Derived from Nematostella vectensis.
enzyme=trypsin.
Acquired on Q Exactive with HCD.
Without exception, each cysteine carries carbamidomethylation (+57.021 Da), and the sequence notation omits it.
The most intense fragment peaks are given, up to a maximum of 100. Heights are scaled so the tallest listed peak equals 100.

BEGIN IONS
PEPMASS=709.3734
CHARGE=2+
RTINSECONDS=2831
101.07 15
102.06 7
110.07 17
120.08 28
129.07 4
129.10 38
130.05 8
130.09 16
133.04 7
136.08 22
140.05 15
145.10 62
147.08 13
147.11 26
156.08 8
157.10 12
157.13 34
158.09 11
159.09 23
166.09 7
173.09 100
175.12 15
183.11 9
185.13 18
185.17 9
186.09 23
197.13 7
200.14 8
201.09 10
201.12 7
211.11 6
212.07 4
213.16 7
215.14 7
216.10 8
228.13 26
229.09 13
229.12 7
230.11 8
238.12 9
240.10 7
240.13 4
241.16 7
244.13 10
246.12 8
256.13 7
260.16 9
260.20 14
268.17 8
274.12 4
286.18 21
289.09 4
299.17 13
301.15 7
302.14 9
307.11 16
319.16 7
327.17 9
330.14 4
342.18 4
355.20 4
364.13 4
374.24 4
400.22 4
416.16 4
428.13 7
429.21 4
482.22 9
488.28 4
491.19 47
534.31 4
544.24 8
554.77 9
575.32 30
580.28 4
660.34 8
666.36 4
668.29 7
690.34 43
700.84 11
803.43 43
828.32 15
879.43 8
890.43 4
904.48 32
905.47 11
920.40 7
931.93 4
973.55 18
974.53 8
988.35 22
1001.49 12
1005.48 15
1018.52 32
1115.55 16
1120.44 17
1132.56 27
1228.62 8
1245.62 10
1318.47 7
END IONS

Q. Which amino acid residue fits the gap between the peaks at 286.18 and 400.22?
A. The difference is 114.04, which corresponds to asparagine (N), residue mass 114.04.

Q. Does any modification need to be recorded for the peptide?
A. None.

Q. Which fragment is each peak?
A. 129.10 = y1-H2O+ | 130.09 = y1-NH3+ | 145.10 = a2+ | 147.11 = y1+ | 173.09 = b2+ | 260.20 = y2+ | 268.17 = b3-H2O+ | 286.18 = b3+ | 299.17 = internal-ALN | 330.14 = internal-NNT | 342.18 = internal-LNN | 374.24 = y3+ | 400.22 = b4+ | 488.28 = y4+ | 575.32 = y5+ | 690.34 = y6+ | 803.43 = y7+ | 904.48 = y8+ | 1001.49 = y9-NH3+ | 1018.52 = y9+ | 1115.55 = y10-NH3+ | 1132.56 = y10+ | 1228.62 = y11-NH3+

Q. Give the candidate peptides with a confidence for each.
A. TALNNTLDSNNIK [almost certain]